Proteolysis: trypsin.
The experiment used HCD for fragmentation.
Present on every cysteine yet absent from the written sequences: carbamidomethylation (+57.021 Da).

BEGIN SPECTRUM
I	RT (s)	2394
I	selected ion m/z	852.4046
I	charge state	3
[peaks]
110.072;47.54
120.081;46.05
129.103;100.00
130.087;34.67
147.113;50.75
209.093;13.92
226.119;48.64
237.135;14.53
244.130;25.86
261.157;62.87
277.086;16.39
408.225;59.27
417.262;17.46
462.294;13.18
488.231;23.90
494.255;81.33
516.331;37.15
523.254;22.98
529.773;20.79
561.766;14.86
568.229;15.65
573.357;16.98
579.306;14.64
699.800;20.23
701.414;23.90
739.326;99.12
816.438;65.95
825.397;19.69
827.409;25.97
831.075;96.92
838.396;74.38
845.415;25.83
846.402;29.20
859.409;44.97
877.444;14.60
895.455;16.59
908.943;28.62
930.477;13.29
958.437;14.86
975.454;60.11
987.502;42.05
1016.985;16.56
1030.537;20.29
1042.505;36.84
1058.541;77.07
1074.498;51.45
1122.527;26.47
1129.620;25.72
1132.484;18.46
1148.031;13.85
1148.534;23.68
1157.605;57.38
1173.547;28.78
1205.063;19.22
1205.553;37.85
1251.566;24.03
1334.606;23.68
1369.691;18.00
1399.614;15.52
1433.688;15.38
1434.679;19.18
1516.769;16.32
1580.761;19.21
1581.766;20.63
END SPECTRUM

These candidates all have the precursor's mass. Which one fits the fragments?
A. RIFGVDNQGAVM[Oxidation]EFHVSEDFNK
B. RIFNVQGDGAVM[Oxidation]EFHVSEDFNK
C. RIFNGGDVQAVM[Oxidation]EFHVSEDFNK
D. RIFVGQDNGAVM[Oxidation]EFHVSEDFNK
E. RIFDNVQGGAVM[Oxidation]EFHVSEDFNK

D fits best.

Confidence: confident, 99%
Fragment ions:
110.072: imm. H
120.081: imm. F
129.103: y1-H2O
130.087: y1-NH3
147.113: y1
237.135: int(HV)
244.130: y2-NH3
261.157: y2
277.086: int(M[Oxidation]E)
408.225: y3
417.262: b3
488.231: y8++
494.255: b9++
516.331: b4
523.254: y4
529.773: b10++
561.766: y9++
573.357: b5
579.306: b11++
699.800: y11++
701.414: b6
739.326: y6
816.438: b7
831.075: precursor-CH4SO+++
838.396: y7
846.402: precursor-H2O+++
859.409: b15++
908.943: b16++
930.477: b8
958.437: y8-NH3
975.454: y8
987.502: b9
1016.985: b18++
1058.541: b10
1074.498: b19++
1122.527: y9
1129.620: a11
1148.031: b20++
1148.534: b20++ M+1
1157.605: b11
1205.063: b21++
1251.566: y10
1334.606: y11-CH4SO
1369.691: b13-CH4SO
1433.688: b13
1434.679: b13 M+1
1580.761: b14
1581.766: b14 M+1